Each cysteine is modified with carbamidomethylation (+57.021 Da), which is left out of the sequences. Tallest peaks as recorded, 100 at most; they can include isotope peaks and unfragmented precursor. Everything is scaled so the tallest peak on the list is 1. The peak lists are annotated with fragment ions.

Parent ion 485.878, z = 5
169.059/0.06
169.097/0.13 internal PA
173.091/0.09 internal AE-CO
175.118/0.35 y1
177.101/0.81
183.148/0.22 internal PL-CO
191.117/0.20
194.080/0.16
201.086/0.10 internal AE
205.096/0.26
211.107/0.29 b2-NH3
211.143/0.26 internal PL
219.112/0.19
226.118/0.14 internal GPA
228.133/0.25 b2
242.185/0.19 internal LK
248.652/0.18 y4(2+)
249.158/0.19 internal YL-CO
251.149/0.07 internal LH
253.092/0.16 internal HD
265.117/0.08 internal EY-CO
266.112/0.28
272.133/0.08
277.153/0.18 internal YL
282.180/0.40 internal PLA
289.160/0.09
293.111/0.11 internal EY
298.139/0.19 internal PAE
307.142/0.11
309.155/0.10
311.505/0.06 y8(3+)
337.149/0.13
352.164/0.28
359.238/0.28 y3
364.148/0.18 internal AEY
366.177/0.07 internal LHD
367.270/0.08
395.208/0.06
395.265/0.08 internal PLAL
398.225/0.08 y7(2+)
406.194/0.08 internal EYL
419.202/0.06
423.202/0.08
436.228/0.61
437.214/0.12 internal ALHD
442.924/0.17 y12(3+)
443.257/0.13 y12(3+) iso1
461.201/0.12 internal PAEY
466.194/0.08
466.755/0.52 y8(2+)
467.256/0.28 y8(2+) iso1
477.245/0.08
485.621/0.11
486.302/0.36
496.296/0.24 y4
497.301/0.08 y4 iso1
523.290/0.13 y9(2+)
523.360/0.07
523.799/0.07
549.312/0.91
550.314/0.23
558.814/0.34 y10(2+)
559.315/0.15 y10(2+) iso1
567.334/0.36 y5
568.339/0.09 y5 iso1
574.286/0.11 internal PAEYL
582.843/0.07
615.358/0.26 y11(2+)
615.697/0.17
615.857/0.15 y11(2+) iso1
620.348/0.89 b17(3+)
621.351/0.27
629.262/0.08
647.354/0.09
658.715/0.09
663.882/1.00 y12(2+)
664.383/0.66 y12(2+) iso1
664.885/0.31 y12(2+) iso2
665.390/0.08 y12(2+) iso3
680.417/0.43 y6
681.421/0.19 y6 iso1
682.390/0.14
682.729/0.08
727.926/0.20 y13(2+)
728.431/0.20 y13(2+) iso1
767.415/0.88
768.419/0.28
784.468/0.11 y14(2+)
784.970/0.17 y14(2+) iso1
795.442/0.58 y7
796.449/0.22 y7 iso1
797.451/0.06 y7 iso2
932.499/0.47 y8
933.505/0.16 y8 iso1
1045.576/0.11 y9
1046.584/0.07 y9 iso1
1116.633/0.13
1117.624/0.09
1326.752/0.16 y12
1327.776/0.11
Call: VQGPAEYLLKPLALHDLAHAIR, 99%
Modifications: none
Organism: Nitrospira moscoviensis
Residues the ladder does not order: V1-Q2, G3-L8, A20-I21

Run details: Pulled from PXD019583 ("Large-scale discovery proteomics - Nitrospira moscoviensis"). Sample source (organism): Nitrospira moscoviensis. Conditions of this sample: run type: fraction series; strain: M-1; genome: NZ_CP011801.1; material: cells; medium: NOB mineral salts medium with nitrite; setting: membrane bioreactor, steady state; extract: soluble protein fraction, high pH reversed-phase fractionated; fraction: high pH fraction 8. Digested with trypsin. The mass spectrometer was Q Exactive.